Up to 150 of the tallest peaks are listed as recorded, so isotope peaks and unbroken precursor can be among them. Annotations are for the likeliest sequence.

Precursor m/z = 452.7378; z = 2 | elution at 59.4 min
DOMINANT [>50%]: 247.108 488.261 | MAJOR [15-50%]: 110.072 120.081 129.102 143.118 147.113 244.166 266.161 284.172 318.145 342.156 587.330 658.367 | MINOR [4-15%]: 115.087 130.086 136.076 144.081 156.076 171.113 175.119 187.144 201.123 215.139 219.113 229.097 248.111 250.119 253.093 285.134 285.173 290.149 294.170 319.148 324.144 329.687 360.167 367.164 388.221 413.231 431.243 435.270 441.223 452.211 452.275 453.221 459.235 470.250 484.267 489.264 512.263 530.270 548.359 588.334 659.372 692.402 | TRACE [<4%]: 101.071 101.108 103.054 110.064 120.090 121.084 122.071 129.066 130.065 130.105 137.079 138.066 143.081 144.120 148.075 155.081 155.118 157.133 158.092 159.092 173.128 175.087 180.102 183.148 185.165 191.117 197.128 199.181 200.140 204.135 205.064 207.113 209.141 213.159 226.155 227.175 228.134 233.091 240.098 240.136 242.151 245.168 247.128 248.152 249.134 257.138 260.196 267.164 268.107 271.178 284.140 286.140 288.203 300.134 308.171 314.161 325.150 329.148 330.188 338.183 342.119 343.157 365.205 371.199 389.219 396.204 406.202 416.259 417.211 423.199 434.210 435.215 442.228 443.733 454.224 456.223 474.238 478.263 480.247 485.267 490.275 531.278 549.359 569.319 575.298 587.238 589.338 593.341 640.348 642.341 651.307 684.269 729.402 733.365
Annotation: y1+ +K 147.113; y2+ +H 284.172; y3+ +F 431.243; y4+ +G 488.261; y5+ +V 587.330; y5++ 294.170; y6+ +A 658.367; y6++ 329.687; y7+ +A 729.402; y7++ 365.205; b2+ +(+27.99)-FA 247.108; b3+ +A 318.145; b4+ +V 417.211; b5+ +G 474.238; y1-H2O+ 129.102; y1-NH3+ 130.086; y2-H2O+ 266.161; y3-H2O+ 413.231; y4-H2O+ 470.250; b2-H2O+ 229.097; b3-H2O+ 300.134; b5-H2O+ 456.223; a1+ 148.075; a2+ 219.113; a3+ 290.149; a4+ 389.219; p-H2O++ 443.733; AA-CO internal 115.087; AA internal 143.081; AV-CO internal 143.118; AV internal 171.113; AVG internal 228.134; AAV internal 242.151; FH-CO internal 257.138; FH internal 285.134; GFH internal 342.156; VGFH internal 441.223; Imm-K 101.108; Imm-H 110.072; Imm-F 120.081; Imm-F M+1 121.084; y1-H2O+ M+1 130.105; AV-CO internal M+1 144.120; b2+ M+1 248.111; y2-H2O+ M+1 267.164; y2+ M+1 285.173; FH internal M+1 286.140; b3+ M+1 319.148; y6++ M+1 330.188; GFH internal M+1 343.157; VGFH internal M+1 442.228; y4+ M+1 489.264; y5+ M+1 588.334; y5+ M+2 589.338; y6+ M+1 659.372
Call: (+27.99)-FAAVGFHK
How sure: 0.90
Modifications: formylation on the N-terminus | Monoisotopic mass: 903.4603 Da | Matched intensity: 68% | Cleavages seen: 7 of 7 | Species: Homo sapiens | Measured neutral mass: 903.461 Da | Residues whose order the peaks leave open: none

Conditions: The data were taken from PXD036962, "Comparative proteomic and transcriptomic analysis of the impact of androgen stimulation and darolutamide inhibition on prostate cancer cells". The specimen is from Homo sapiens. The sample: strain: VCaP; material: prostate cancer cell line. Proteins were digested with trypsin. The fragmentation method was HCD, and the measurements were made on Q Exactive Plus.